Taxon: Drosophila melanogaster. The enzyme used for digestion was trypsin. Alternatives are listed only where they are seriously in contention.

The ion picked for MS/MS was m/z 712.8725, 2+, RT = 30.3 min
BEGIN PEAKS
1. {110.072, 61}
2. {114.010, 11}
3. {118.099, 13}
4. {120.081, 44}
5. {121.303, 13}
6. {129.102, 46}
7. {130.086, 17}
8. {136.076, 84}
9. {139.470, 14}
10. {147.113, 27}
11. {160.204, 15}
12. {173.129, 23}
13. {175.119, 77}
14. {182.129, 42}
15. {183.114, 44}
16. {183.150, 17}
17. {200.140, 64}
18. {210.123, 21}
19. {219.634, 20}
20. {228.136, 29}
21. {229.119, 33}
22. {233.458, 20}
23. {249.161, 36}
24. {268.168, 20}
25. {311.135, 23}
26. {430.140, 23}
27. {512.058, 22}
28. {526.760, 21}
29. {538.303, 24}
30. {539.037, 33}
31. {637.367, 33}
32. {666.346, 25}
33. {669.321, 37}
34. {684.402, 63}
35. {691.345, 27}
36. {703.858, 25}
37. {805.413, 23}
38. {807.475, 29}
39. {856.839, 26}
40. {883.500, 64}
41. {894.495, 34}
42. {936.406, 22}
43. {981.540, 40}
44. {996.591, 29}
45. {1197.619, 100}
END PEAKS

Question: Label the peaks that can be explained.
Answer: y1 = 175.12; y4 = 538.30; y5 = 637.37; y7 = 807.48; y8 = 894.50; y9 = 981.54; y11 = 1197.62; b2 = 228.14; b2-H2O = 210.12; a2 = 200.14; parent-H2O++ = 703.86; Y immonium = 136.08

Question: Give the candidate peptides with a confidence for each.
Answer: QVTDSSAVVSIYR
Est. probability: 0.99